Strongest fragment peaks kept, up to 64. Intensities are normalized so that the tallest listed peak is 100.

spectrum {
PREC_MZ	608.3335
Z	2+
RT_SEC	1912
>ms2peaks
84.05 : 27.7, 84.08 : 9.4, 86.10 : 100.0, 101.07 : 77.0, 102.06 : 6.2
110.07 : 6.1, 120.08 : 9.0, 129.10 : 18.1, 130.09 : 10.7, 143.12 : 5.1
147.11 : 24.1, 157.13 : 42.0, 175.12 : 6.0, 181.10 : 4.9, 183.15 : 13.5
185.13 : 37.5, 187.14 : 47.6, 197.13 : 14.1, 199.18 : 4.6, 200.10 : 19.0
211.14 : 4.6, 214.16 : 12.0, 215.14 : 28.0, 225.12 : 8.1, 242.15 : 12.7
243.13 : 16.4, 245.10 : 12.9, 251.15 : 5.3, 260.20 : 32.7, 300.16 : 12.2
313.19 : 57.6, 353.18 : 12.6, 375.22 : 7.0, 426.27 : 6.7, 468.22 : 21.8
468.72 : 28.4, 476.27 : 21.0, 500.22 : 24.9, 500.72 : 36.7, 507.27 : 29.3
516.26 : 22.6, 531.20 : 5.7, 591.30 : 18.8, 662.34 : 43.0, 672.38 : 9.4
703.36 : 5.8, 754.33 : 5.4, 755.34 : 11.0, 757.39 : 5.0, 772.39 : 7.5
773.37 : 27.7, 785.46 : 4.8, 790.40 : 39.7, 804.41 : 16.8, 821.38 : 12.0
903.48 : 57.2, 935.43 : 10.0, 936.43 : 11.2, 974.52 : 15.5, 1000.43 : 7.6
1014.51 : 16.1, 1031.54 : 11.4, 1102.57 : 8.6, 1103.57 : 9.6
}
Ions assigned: {"imm. Q-NH3": 84.05, "imm. K-NH3": 84.08, "imm. L/I": 86.10, "imm. Q": 101.07, "y1-H2O": 129.10, "y1-NH3": 130.09, "y1": 147.11, "a2": 157.13, "b2": 185.13, "int. AQ": 200.10, "int. QL-CO": 214.16, "int. QL": 242.15, "y2": 260.20, "b3": 313.19, "y3": 375.22, "b4": 426.27, "y4": 476.27, "y9-H2O^2": 507.27, "y5": 591.30, "y6": 662.34, "y7-H2O": 772.39, "y7-NH3": 773.37, "y7": 790.40, "y8": 903.48, "y9-NH3": 1014.51, "y9": 1031.54, "y10": 1102.57, "y10 M+1": 1103.57}
Plausible peptides:
  LAQLQADTDLK (confident)
Theoretical neutral mass: 1214.6507 Da | Intensity explained: 62% | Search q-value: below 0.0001
Another precursor seems to contribute: IEGITAEAEVGK, 2+, precursor 608.82. Ions: b2 243.13, b3 300.16, y7 703.36, y8 804.41, y10 974.52

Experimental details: Source organism: Cupriavidus necator H16. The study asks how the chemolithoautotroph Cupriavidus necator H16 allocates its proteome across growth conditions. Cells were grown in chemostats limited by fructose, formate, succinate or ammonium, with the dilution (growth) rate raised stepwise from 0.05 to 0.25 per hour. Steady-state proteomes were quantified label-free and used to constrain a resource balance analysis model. Proteolysis: trypsin. Which instrument and fragmentation? Q Exactive HF and HCD.